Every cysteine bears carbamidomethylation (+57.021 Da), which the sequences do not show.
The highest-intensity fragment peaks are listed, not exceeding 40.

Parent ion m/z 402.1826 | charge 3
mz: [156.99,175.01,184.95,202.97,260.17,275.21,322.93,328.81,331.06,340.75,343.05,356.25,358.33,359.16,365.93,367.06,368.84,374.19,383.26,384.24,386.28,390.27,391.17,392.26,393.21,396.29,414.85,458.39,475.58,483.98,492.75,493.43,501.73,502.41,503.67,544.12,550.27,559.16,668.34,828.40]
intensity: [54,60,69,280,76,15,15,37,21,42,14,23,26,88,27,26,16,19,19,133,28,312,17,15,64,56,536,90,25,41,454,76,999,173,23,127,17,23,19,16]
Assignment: SDSSPPDDEKK, 0.99
Mods: none | Monoisotopic mass: 1203.5255 Da | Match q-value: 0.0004 | Protein's organism: Trichonephila clavipes | Residues whose order the peaks leave open: P5-D7, D8-K11
Interpreted peaks: 501.73 = y_9++; 414.85 = y_7++; 492.75 = y_9-H2O++; 202.97 = b_2+; 458.39 = y_8++; 359.16 = b_4-H2O+; 260.17 = y_4++; 175.01 = a_2+; 396.29 = parent-H2O+++; 386.28 = y_3-H2O+; 559.16 = y_10++; 828.40 = y_7+

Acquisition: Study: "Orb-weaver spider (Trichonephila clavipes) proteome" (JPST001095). The analysed material came from Trichonephila clavipes. Recorded for this sample: material: dragline silk. Enzymatic digestion was performed using trypsin. Acquired on LTQ Orbitrap. Fragment m/z values are accurate only to about 0.5.